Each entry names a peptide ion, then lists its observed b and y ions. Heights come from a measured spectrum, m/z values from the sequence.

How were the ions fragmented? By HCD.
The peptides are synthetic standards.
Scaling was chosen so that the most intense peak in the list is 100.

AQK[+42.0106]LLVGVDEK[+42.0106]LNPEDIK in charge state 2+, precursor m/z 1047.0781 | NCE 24
147.113 4 y1
200.103 4 b2
260.197 10 y2
370.208 55 b3
375.224 6 y3
483.293 40 b4
596.377 45 b5
601.319 56 y5
695.445 46 b6
715.362 30 y6
752.466 12 b7
828.446 13 y7
851.535 16 b8
947.530 5 y16²⁺
998.552 7 y8
1095.604 3 b10
1127.594 7 y9
1242.621 32 y10
1265.710 6 b11
1341.690 13 y11
1378.794 6 b12
1398.711 100 y12
1492.837 8 b13
1497.780 39 y13
1610.864 21 y14
1723.948 7 y15

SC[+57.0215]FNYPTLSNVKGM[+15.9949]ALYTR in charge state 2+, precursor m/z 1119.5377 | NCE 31
175.119 16 y1
248.070 54 b2
276.167 10 y2
395.138 20 b3
439.230 19 y3
509.181 44 b4
552.314 7 y4
623.351 10 y5
672.245 50 b5
684.869 7 y12²⁺
783.919 67 y14²⁺
827.408 29 y7
865.451 31 y15²⁺
922.472 13 y16²⁺
955.503 21 y8
983.429 6 b8
996.006 14 y17²⁺
1054.571 10 y9
1076.022 4 y18²⁺
1168.614 10 y10
1255.646 33 y11
1368.730 10 y12
1469.778 10 y13
1566.831 100 y14
1729.894 9 y15

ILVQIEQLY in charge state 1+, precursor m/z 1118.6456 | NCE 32
182.081 13 y1
227.175 87 b2
295.165 7 y2
326.244 39 b3
423.224 6 y3
454.302 100 b4
567.386 38 b5
696.429 27 b6
824.488 34 b7
937.572 13 b8

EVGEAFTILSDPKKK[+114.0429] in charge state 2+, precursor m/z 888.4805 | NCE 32
229.118 8 b2
286.140 7 b3
415.182 7 b4
486.219 6 b5
572.340 4 y9²⁺
614.398 100 y4
633.288 4 b6
645.874 3 y10²⁺
681.393 4 y11²⁺
729.425 11 y5
734.336 3 b7
774.425 8 y13²⁺
816.457 32 y6
847.420 2 b8
929.541 46 y7
1042.625 27 y8
1143.673 43 y9
1290.742 25 y10
1361.779 15 y11
1547.843 8 y13